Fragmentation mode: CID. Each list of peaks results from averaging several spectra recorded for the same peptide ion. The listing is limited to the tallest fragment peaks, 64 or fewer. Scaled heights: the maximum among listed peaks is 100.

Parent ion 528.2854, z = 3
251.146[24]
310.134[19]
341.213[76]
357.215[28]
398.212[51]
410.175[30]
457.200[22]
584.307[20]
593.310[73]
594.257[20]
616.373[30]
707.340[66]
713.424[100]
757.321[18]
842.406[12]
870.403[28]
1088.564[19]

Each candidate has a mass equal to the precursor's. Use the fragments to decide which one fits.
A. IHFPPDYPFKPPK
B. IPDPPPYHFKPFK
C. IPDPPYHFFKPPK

A, sequence IHFPPDYPFKPPK. Matched b and y ions stand at 10 for A, 0 for B and 2 for C.

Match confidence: 0.99
Identified fragments:
m/z 341.21: y3
m/z 616.37: y5
m/z 713.42: y6
m/z 357.22: y6^2
m/z 1088.56: y9
m/z 593.31: y10^2
m/z 251.15: b2
m/z 398.21: b3
m/z 707.34: b6
m/z 870.40: b7
m/z 584.31: y10-18^2
m/z 842.41: a7
m/z 310.13: internal PPD
m/z 457.20: internal FPPD